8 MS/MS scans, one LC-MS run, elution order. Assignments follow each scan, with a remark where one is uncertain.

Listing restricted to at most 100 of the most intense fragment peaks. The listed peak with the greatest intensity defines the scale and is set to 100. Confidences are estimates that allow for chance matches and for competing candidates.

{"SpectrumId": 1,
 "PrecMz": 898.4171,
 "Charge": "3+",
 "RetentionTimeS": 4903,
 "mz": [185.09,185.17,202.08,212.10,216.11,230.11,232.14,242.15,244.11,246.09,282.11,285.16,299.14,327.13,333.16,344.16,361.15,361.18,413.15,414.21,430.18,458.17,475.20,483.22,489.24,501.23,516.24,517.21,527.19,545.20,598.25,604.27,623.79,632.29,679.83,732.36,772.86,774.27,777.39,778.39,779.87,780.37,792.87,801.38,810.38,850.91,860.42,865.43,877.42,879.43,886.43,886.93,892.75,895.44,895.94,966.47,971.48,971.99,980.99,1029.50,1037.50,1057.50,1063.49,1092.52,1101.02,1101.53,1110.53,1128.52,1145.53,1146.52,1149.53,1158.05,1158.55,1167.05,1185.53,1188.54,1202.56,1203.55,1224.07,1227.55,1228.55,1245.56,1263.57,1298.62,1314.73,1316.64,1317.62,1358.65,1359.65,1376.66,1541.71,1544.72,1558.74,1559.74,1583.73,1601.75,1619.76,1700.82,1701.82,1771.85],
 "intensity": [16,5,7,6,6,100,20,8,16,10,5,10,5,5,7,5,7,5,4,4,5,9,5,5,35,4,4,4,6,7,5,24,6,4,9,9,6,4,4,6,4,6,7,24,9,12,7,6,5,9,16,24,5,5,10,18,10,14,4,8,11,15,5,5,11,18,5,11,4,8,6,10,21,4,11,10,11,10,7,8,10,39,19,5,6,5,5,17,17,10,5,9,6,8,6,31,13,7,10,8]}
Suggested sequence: unassigned

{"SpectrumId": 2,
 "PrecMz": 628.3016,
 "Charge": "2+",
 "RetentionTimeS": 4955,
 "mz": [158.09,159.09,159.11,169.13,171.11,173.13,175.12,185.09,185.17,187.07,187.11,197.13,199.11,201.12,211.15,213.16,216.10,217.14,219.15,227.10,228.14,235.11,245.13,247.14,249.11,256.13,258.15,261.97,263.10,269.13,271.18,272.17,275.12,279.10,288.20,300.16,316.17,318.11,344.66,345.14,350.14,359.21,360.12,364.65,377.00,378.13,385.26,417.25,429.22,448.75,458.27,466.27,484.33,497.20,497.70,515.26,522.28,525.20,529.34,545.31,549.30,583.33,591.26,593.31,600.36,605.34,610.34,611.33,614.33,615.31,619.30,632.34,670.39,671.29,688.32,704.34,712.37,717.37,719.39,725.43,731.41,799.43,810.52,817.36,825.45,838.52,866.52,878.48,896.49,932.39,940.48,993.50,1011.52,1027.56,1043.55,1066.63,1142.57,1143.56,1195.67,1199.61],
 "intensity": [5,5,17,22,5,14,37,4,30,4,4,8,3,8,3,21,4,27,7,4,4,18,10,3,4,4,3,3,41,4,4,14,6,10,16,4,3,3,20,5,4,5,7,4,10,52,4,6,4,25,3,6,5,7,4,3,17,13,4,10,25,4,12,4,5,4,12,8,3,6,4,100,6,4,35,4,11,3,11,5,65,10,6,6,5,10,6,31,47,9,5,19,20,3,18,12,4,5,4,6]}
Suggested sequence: [Formyl]-AYDFVSQEIR
How sure: 0.85
Modifications: formylation on the N-terminus
Intensity explained: 39%
Order not fixed by the main ion series: A1-Y2
Fragment annotation: 175.12: y1, 288.20: y2, 417.25: y3, 545.31: y4, 632.34: y5, 731.41: y6, 878.48: y7, 993.50: y8, 263.10: b2, 378.13: b3, 525.20: b4, 158.09: y1-NH3, 271.18: y2-NH3, 614.33: y5-H2O, 615.31: y5-NH3, 360.12: b3-H2O, 235.11: a2, 350.14: a3, 497.20: a4, 619.30: precursor-H2O 2+, 345.14: internal SQE

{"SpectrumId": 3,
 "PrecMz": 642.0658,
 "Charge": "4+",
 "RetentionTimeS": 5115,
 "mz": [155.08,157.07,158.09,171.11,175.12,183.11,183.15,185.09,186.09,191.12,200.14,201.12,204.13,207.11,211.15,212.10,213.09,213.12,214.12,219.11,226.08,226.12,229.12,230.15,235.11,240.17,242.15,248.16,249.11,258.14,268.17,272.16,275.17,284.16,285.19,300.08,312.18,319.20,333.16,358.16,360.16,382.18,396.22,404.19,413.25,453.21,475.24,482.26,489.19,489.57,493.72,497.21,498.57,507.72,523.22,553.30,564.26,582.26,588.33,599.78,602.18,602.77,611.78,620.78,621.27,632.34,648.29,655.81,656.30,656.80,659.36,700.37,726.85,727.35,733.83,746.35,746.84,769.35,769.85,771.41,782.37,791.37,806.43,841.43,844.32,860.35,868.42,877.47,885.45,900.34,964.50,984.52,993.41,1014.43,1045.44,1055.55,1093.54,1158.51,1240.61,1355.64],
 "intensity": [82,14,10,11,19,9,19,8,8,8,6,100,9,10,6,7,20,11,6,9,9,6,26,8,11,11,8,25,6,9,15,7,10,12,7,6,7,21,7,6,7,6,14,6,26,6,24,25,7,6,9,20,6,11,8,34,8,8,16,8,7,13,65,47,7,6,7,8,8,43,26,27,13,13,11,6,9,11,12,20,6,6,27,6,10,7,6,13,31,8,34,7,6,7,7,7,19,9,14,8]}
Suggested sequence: GPIQNLDDHLANPTAVNAFAYATK and an aluminium ion in place of three protons (+23.958 Da), position not fixed by the fragments
How sure: 0.90
Fragment annotation: 248.16: y2, 319.20: y3, 482.26: y4, 553.30: y5, 700.37: y6, 771.41: y7, 885.45: y8, 984.52: y9, 1055.55: y10, 155.08: b2, 268.17: b3, 396.22: b4, 1014.43: b9, 507.72: b9 2+, 564.26: b10 2+, 599.78: b11 2+, 656.80: b12 2+, 791.37: b15 2+, 230.15: y2-H2O, 868.42: y8-NH3, 648.29: b12-NH3 2+, 746.84: b14-H2O 2+, 782.37: b15-H2O 2+, 240.17: a3, 272.16: internal TAV, 333.16: internal NAF, 382.18: internal FAY, 404.19: internal NAFA, 453.21: internal AFAY

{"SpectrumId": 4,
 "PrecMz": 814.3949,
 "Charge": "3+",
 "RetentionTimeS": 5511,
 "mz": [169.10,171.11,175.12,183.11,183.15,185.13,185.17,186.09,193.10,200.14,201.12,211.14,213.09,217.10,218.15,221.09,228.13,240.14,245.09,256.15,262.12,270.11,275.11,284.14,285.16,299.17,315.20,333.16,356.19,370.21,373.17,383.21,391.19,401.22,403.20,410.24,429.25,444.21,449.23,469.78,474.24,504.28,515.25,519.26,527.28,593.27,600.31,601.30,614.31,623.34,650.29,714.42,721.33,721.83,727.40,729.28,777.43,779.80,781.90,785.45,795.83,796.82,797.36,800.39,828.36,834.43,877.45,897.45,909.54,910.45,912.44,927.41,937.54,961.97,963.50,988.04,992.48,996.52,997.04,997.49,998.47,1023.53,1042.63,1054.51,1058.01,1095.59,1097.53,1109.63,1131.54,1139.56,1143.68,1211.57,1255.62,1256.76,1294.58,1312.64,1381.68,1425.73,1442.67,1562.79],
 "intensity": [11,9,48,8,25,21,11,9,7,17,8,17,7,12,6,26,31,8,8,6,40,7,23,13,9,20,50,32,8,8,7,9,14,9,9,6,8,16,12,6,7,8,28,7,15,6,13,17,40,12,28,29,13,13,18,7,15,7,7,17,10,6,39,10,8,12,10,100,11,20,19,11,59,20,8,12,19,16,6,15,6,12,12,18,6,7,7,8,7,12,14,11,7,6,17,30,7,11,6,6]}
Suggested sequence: YGLNAVC[Carbamidomethyl]THLGC[Carbamidomethyl]VVPWVAAEN[Ammonia-loss]K
How sure: 0.75
Fragment annotation: 373.17: y3, 444.21: y4, 515.25: y5, 614.31: y6, 800.39: y7, 897.45: y8, 449.23: y8 2+, 996.52: y9, 1095.59: y10, 1255.62: y11, 1312.64: y12, 1425.73: y13, 1562.79: y14, 781.90: y14 2+, 912.44: y16 2+, 961.97: y17 2+, 997.49: y18 2+, 1054.51: y19 2+, 1139.56: y21 2+, 221.09: b2, 519.26: b5, 600.31: b6-H2O, 601.30: b6-NH3, 193.10: a2, 285.16: internal GLN, 299.17: internal LNA, 356.19: internal GLNA, 383.21: internal VPW

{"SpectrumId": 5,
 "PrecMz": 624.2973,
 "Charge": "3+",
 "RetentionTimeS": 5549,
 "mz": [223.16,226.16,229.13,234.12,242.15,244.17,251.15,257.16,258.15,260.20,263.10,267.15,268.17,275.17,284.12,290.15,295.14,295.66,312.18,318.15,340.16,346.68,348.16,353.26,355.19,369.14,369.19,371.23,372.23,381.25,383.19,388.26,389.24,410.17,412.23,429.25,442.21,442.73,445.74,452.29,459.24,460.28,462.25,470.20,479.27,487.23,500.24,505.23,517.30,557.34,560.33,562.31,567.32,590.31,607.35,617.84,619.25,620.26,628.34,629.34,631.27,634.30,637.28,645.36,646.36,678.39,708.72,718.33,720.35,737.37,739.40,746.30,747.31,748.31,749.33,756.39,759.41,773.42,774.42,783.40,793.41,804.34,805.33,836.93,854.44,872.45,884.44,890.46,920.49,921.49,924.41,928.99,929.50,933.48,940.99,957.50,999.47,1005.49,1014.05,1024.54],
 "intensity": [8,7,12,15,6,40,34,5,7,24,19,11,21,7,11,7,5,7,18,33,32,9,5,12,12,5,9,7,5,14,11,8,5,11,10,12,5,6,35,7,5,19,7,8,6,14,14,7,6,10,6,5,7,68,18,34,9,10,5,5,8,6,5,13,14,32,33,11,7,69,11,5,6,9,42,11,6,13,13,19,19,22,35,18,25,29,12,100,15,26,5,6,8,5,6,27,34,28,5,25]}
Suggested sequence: [Delta:H(2)C(2)]-YQWDQGFFQQEIQK
How sure: 0.40
Fragment annotation: 275.17: y2, 388.26: y3, 517.30: y4, 645.36: y5, 773.42: y6, 920.49: y7, 318.15: b2, 619.25: b4, 747.31: b5, 804.34: b6, 257.16: y2-H2O, 258.15: y2-NH3, 371.23: y3-NH3, 756.39: y6-NH3, 290.15: a2

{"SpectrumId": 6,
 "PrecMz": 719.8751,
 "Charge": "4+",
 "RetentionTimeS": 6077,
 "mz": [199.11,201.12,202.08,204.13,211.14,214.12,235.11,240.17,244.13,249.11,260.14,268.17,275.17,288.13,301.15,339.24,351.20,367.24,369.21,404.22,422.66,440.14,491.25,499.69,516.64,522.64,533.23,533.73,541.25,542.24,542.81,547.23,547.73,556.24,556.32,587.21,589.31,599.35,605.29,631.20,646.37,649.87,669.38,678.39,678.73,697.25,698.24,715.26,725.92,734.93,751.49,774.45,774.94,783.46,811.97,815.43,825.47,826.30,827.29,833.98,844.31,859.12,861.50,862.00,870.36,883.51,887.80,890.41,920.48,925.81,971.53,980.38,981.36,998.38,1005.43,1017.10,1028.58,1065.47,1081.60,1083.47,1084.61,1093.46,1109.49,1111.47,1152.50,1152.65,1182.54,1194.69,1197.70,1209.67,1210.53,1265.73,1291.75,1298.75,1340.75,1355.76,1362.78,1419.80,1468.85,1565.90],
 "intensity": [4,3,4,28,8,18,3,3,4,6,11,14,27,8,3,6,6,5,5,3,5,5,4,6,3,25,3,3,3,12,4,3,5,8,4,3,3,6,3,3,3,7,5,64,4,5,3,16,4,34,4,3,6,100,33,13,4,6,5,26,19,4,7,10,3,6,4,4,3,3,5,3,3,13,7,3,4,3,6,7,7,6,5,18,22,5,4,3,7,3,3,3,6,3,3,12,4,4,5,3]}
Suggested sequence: VNSDFQEPGLVTPLGTLLRPLNSEAGK, carrying an aluminium ion in place of three protons (+23.958 Da) at an undetermined site
How sure: 0.90
Fragment annotation: 204.13: y2, 275.17: y3, 404.22: y4, 491.25: y5, 605.29: y6, 815.43: y8, 971.53: y9, 1084.61: y10, 542.81: y10 2+, 1197.70: y11, 599.35: y11 2+, 1298.75: y12, 649.87: y12 2+, 1355.76: y13, 678.39: y13 2+, 1468.85: y14, 734.93: y14 2+, 1565.90: y15, 783.46: y15 2+, 522.64: y15 3+, 833.98: y16 2+, 556.32: y16 3+, 883.51: y17 2+, 1017.10: y20 2+, 1081.60: y21 2+, 214.12: b2, 301.15: b3, 440.14: b4, 587.21: b5, 715.26: b6, 844.31: b7, 998.38: b9, 1111.47: b10, 1210.53: b11, 669.38: y13-H2O 2+, 725.92: y14-H2O 2+, 774.45: y15-H2O 2+, 774.94: y15-NH3 2+, 825.47: y16-NH3 2+, 697.25: b6-H2O, 698.24: b6-NH3, 826.30: b7-H2O, 827.29: b7-NH3, 980.38: b9-H2O, 981.36: b9-NH3, 1093.46: b10-H2O, 1083.47: a10, 1182.54: a11, 199.11: internal TP, 201.12: internal VT, 202.08: internal NS, 211.14: internal PL, 268.17: internal PGL, 367.24: internal PGLV, 369.21: internal TPLG

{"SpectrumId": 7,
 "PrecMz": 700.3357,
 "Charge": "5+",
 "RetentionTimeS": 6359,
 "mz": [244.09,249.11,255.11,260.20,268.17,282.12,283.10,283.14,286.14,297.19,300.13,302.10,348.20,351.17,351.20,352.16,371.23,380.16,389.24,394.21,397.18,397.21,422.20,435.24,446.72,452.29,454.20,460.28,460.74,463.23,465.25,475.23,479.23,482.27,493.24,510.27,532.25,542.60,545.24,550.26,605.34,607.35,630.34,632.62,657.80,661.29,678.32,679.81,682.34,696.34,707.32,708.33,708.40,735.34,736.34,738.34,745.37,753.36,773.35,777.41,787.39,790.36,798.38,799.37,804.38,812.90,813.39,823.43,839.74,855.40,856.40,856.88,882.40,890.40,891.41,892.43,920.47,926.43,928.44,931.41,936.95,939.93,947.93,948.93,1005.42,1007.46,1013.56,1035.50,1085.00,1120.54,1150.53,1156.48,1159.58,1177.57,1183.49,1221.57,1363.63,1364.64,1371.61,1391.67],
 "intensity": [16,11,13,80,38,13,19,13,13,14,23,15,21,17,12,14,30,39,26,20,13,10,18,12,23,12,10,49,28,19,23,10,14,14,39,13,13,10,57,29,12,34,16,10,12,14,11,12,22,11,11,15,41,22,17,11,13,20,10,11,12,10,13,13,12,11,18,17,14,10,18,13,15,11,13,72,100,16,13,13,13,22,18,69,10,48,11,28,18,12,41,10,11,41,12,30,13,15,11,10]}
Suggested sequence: ANGGPLGEGLDPLHPGGAFDPLGLADDPDTFAELK and an aluminium ion in place of three protons (+23.958 Da), position not fixed by the fragments
How sure: 0.90
Fragment annotation: 260.20: y2, 389.24: y3, 460.28: y4, 607.35: y5, 708.40: y6, 823.43: y7, 920.47: y8, 460.74: y8 2+, 1035.50: y9, 1150.53: y10, 1221.57: y11, 1391.67: y13, 300.13: b4, 397.18: b5, 510.27: b6, 696.34: b8, 753.36: b9, 1005.42: b11, 891.41: b19 2+, 948.93: b20 2+, 371.23: y3-H2O, 1364.64: y26-NH3 2+, 282.12: b4-H2O, 283.10: b4-NH3, 380.16: b5-NH3, 493.24: b6-NH3, 550.26: b7-NH3, 678.32: b8-H2O, 735.34: b9-H2O, 736.34: b9-NH3, 773.35: b17-H2O 2+, 939.93: b20-H2O 2+, 482.27: a6, 244.09: internal GEG, 268.17: internal GPL, 283.14: internal PGGA, 302.10: internal ADD, 348.20: internal PLH, 397.21: internal PLGE, 452.29: internal PLGLA, 545.24: internal PGGAFD, 661.29: internal PDTFAE

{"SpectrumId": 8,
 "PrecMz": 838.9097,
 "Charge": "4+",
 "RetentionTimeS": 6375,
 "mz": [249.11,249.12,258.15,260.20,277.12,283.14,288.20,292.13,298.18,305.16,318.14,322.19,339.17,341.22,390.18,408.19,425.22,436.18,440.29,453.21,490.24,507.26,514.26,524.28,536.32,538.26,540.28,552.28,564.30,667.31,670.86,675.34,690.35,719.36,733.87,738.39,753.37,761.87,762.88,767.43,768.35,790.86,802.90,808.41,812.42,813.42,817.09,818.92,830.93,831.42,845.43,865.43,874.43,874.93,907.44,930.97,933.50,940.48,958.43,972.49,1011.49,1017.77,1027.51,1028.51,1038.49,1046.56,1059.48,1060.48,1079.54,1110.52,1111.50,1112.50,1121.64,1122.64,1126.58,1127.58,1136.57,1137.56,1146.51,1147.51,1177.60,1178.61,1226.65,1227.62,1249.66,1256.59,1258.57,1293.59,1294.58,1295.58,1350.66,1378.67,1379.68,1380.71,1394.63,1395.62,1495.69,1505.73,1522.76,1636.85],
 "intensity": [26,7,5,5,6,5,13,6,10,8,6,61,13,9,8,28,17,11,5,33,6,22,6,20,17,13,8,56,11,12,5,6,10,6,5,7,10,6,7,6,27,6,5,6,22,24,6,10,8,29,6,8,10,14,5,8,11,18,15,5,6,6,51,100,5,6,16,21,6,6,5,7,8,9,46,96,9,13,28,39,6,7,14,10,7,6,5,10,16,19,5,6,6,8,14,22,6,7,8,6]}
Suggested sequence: GPAPLSLALAHC[Carbamidomethyl]DVAESGLVTFSTW[Trp->Kynurenin]TETDFR
How sure: 0.40
Fragment annotation: 322.19: y2, 538.26: y4, 667.31: y5, 768.35: y6, 958.43: y7, 1059.48: y8, 1146.51: y9, 1293.59: y10, 1394.63: y11, 845.43: b17 2+, 1258.57: y22-NH3 2+, 305.16: b4-H2O, 1060.48: y8 isotope, 1147.51: y9 isotope, 1294.58: y10 isotope, 1295.58: y10 2nd isotope, 1395.62: y11 isotope

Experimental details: Source organism: Chlamydomonas reinhardtii. The study examines how the LHC-like protein LHL4, induced by UV-B and blue light photoreceptor signalling in Chlamydomonas reinhardtii, protects photosystem II under light stress. Crosslinking mass spectrometry was applied to LHL4-containing blue native gel bands from thylakoids to map its interaction with monomeric photosystem II core complexes. The digesting enzyme was trypsin. Instrument used: Orbitrap Exploris 480.